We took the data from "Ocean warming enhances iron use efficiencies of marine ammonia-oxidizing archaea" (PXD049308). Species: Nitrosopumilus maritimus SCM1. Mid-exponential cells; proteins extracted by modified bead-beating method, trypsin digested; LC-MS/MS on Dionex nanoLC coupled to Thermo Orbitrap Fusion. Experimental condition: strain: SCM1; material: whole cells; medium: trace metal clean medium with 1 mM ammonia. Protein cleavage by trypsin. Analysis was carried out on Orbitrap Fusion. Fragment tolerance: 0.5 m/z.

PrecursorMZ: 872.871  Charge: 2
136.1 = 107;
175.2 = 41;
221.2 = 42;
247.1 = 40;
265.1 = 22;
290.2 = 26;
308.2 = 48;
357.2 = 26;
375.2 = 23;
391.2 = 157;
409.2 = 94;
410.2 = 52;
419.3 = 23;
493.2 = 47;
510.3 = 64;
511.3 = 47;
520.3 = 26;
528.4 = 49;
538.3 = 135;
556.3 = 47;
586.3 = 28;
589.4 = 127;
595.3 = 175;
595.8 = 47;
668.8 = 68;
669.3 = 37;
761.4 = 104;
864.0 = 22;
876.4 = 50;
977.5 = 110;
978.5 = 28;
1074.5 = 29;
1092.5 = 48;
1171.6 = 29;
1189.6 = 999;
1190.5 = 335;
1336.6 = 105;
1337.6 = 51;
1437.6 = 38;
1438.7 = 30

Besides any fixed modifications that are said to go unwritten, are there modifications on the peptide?
No, none to report.

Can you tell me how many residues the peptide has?
16 residues long.

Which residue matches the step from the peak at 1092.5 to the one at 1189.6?
Spacing 97.1 -> proline (P), residue mass 97.1.

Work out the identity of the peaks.
175.2 is y1 +R; 419.3 is y3 +ED; 589.4 is y5 +GI; 761.4 is y7 +GD; 876.4 is y8 +D; 977.5 is y9 +T; 1092.5 is y10 +D; 1189.6 is y11 +P; 595.3 is y11 2+; 1336.6 is y12 +F; 668.8 is y12 2+; 308.2 is b3 +SGY; 409.2 is b4 +T; 556.3 is b5 +F; 1074.5 is y10-H2O; 1171.6 is y11-H2O; 586.3 is y11-H2O 2+; 391.2 is b4-H2O; 538.3 is b5-H2O; 528.4 is a5; 864.0 is precursor-H2O 2+; 136.1 is imm. Y; 978.5 is y9 M+1; 1190.5 is y11 M+1; 1337.6 is y12 M+1

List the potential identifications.
SGYTFPDTDGDGIEDR - 99%

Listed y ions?
y1, y3, y5, y7, y8, y9, y10, y11 and y12.

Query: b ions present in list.
b3, b4 and b5.

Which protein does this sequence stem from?
Thrombospondin type 3 repeat (Nmar_1527, A9A4W9), residues 188 to 203.